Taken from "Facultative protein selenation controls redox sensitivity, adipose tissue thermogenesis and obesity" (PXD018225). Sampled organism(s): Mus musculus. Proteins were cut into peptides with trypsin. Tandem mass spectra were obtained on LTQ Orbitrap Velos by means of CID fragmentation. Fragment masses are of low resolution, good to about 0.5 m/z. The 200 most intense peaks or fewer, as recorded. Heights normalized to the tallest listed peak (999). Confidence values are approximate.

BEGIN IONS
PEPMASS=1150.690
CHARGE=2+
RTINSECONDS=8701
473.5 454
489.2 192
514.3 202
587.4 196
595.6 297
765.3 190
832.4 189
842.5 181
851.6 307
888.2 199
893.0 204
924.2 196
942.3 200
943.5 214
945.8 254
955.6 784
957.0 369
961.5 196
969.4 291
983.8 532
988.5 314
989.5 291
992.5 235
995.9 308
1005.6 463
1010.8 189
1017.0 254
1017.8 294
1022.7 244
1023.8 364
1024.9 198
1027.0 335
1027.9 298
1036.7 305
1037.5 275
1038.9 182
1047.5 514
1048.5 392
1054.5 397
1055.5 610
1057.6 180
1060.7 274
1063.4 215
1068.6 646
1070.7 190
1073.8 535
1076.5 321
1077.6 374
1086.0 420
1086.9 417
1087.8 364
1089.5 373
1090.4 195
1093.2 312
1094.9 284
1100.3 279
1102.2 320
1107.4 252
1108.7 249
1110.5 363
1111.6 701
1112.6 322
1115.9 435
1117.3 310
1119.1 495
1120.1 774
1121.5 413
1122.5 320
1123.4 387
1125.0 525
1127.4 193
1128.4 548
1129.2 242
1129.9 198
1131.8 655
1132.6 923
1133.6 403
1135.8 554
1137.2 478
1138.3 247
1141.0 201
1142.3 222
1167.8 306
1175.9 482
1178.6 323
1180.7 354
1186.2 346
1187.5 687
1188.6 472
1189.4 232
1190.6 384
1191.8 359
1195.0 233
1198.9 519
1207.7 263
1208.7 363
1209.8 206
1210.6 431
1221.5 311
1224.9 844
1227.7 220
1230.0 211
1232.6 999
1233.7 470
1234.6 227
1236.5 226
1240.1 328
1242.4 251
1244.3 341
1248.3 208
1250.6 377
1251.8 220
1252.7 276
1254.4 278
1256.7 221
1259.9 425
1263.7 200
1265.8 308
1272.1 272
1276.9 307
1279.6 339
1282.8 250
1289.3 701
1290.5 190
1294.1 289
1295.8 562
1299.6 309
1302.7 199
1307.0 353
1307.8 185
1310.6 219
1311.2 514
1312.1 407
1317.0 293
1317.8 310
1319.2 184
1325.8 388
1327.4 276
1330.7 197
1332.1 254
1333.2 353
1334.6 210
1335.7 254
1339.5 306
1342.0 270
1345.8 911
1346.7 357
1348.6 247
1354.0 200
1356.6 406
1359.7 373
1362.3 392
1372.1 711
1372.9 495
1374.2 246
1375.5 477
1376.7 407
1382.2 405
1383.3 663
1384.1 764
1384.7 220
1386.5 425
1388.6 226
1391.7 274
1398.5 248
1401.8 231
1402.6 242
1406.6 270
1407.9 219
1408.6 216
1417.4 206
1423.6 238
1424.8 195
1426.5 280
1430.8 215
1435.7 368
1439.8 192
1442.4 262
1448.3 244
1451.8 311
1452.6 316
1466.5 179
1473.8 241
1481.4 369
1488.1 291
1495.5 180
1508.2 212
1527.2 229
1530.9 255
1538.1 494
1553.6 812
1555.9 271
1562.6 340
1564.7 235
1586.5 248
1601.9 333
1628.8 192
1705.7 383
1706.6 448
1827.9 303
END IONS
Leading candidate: [+229.1629]-GLISYLEAGVLPSALNPK[+229.1629]
Confidence in the match: fairly high
Other possibilities: none
PTMs: a TMT 6/10/11-plex tag on the N-terminus and a TMT 6/10/11-plex tag on K18 | Chemical formula: C101[13C]8H180N22[15N]2O29 | Intensity explained: 8% | Bond coverage: 7 of 17 | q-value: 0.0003 | Taxon: Mus musculus
Assignments:
| m/z | ion |
|---|---|
| 1345.8 | b11 |
| 955.6 | y7 |
| 1068.6 | y8 |
| 1295.8 | y11 |
| 1538.1 | y13 |
| 1005.6 | b7 |
| 473.5 | y2 |
| 1346.7 | b11 iso1 |
| 1167.8 | y9 |
| 587.4 | y3 |